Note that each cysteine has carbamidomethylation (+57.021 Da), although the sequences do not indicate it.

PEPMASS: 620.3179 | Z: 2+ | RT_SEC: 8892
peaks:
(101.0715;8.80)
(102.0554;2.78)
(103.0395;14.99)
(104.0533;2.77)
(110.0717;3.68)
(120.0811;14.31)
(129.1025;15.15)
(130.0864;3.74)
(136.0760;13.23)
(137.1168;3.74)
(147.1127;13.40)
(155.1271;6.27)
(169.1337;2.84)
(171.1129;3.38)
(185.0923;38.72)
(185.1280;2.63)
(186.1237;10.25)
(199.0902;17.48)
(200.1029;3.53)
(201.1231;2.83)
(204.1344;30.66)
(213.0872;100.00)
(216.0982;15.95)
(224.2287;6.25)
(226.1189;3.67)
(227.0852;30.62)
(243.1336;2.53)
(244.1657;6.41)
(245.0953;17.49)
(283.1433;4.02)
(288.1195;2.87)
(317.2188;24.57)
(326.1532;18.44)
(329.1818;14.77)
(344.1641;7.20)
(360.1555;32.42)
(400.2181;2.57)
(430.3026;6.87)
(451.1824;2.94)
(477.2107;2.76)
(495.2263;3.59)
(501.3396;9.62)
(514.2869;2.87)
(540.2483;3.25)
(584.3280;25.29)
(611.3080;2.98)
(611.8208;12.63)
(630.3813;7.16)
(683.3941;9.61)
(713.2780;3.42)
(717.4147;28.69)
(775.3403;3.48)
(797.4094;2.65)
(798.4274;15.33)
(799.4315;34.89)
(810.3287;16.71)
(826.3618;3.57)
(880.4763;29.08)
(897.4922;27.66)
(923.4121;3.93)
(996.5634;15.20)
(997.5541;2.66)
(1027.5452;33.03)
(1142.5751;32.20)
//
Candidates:
1. PDFYSEAILGK, very strong
Mass error: +2.4 ppm
Protein: Ubiquitin thioesterase OTU1 (YOD1, Q5VVQ6)
Location: 194-204
Measured neutral mass: 1238.621 Da
Stretches of unproven order: none
Fragment ions:
102.0554 Imm-E
120.0811 Imm-F
129.1025 y1-H2O
130.0864 y1-NH3
136.0760 Imm-Y
147.1127 y1
171.1129 int(LG)
185.0923 a2
185.1280 int(AI)
186.1237 y2-H2O
204.1344 y2
213.0872 b2
288.1195 int(SEA)
317.2188 y3
360.1555 b3
430.3026 y4
451.1824 int(YSEA)
501.3396 y5
611.3080 p-H2O 2+
630.3813 y6
717.4147 y7
810.3287 b7
880.4763 y8
923.4121 b8
1027.5452 y9
1142.5751 y10

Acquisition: The origin of the sample is Homo sapiens. Conditions of this sample: material: cells; strain: 143B.TK- and its rho0 derivative (mixed); method: SILAC labelling, Q Exactive; silac mix: rho0 cells versus parental 143B.TK- cells. The spectra were recorded with HCD fragmentation.